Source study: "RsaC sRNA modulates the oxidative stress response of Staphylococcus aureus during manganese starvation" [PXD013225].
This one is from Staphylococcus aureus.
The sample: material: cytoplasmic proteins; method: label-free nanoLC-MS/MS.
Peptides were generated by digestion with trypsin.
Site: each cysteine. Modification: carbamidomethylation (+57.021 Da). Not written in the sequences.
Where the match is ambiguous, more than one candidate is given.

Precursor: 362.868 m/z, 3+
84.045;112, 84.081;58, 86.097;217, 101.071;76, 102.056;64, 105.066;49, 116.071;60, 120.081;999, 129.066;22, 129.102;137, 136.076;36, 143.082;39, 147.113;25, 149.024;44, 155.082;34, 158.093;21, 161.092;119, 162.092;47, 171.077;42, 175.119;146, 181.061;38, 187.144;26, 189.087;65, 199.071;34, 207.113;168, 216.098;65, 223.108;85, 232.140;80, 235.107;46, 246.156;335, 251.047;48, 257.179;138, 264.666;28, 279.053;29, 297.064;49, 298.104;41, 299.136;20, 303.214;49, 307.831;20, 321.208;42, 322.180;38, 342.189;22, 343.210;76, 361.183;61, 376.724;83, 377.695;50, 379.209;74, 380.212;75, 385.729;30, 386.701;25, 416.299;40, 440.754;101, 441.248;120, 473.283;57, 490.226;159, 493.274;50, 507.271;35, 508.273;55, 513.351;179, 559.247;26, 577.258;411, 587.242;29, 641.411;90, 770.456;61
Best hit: TSQEGAPLKR, 0.99
Matched intensity: 34%
Identified fragments: 175.119 (y1), 303.214 (y2), 416.299 (y3), 513.351 (y4), 257.179 (y4 2+), 641.411 (y6), 321.208 (y6 2+), 770.456 (y7), 385.729 (y7 2+), 493.274 (y9 2+), 189.087 (b2), 158.093 (y1-NH3), 376.724 (y7-H2O 2+), 440.754 (y8-H2O 2+), 441.248 (y8-NH3 2+), 171.077 (b2-H2O), 299.136 (b3-H2O), 161.092 (a2), 84.045 (immonium E-H2O), 84.081 (immonium K-NH3), 86.097 (immonium L/I), 101.071 (immonium Q), 102.056 (immonium E)